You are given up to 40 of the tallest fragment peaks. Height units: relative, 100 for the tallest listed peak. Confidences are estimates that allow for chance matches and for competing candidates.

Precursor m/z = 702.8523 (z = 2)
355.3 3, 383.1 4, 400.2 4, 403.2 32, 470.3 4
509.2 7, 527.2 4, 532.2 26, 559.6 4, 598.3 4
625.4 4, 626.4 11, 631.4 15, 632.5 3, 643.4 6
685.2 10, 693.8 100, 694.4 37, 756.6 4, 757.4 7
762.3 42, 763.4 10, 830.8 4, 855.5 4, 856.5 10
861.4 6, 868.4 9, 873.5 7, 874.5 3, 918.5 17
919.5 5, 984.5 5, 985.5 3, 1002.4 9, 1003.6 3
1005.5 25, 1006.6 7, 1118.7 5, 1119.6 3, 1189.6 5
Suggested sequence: QSALSGVMVEPMR, 0.99
Modified residues: none | Molecular formula: C58H101N17O19S2 | Calculated mass: 1403.6901 Da | Matched intensity: 80% | Bond coverage: 8 of 12 | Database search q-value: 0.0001 | Order taken from the database: Q1-S2, A3-L4, P11-R13
Interpreted peaks: b4-NH3+ 383.1 | b4+ 400.2 | y3+ 403.2 | b5-NH3+ 470.3 | b6-NH3+ 527.2 | y4+ 532.2 | b7-H2O+ 625.4 | b7-NH3+ 626.4 | y5+ 631.4 | y5+ 13C 632.5 | b7+ 643.4 | precursor-H2O++ 693.8 | b8-NH3+ 757.4 | y6+ 762.3 | y6+ 13C 763.4 | b9-H2O+ 855.5 | b9-NH3+ 856.5 | y7+ 861.4 | b9+ 873.5 | b9+ 13C 874.5 | y8+ 918.5 | y8+ 13C 919.5 | b10-H2O+ 984.5 | b10+ 1002.4 | b10+ 13C 1003.6 | y9+ 1005.5 | y9+ 13C 1006.6 | y11+ 1189.6

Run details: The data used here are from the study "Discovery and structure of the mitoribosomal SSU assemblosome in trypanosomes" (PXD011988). Organism(s): Trypanosoma brucei brucei TREU927. Affinity-purified small subunit assembly intermediate of the Trypanosoma brucei mitochondrial ribosome was analysed by LC-MS/MS to inventory mitoribosomal proteins and maturation factors. The inventory supported a cryo-EM structure. No comparison groups are designed. Experimental condition: strain: TREU927; material: affinity-purified mitoribosomal small subunit assembly intermediate. The protease used was trypsin. Which instrument? LTQ Orbitrap Elite. MS2 resolution: low (0.5 m/z tolerance).